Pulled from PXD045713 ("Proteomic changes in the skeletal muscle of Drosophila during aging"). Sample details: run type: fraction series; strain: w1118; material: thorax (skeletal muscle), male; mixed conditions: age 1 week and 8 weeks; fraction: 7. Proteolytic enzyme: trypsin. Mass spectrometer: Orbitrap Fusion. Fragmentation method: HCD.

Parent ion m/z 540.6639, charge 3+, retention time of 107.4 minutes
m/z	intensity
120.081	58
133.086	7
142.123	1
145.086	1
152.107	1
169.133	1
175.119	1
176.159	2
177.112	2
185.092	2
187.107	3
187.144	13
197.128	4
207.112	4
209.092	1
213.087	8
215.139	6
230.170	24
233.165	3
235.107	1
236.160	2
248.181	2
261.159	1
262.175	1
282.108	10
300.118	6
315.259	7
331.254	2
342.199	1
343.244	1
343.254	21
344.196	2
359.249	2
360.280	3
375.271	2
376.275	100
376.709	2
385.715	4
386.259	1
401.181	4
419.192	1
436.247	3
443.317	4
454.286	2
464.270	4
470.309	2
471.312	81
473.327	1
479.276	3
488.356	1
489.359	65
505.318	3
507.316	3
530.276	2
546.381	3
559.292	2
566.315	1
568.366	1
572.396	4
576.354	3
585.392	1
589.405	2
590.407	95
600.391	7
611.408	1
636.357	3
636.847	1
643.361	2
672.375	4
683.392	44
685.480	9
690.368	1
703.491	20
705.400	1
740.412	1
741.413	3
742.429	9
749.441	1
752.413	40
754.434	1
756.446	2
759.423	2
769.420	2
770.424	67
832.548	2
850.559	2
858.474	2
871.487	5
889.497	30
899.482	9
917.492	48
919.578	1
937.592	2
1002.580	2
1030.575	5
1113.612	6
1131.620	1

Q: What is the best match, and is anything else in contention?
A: (+229.16)-IQPDSFLTLK(+229.16) (confidence 99%)

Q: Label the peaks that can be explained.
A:
- y1, 376.28
- y3, 590.41
- b2, 471.31
- b5, 770.42
- y2, 489.36
- imm. F, 120.08
- b6, 917.49
- b4, 683.39
- b5-H2O, 752.41
- a6, 889.50
- whole tag, 230.17
- b1, 343.25
- y4, 703.49
- internal-LT-CO, 187.14
- internal-PDS-H2O, 282.11
- a5, 742.43
- b6-H2O, 899.48
- y4-H2O, 685.48
- internal-PD, 213.09
- a1, 315.26
- internal-PDS, 300.12
- internal-LT, 215.14
- b8-H2O, 1113.61
- b7, 1030.58
- internal-SF-CO, 207.11
- a2, 443.32
- y3-H2O, 572.40
- internal-LT-H2O, 197.13
- internal-FL-CO, 233.17
- a7, 1002.58
- y1-NH3, 359.25
- y5, 850.56
- internal-PD-CO, 185.09
- b2-NH3, 454.29
- y5-H2O, 832.55
- y6, 937.59
- internal-SF, 235.11
- y4-H2O++, 343.24
- b8, 1131.62
- b3, 568.37
- y6-H2O, 919.58
- internal-FL, 261.16

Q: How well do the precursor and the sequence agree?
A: Calculated m/z: 540.6639; error: -0.1 ppm.

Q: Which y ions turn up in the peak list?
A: y1, y2, y3, y4, y5 and y6.

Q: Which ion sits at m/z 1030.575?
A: m/z 1030.575 is b7: the first 7 residues (IQPDSFL), charge 1+.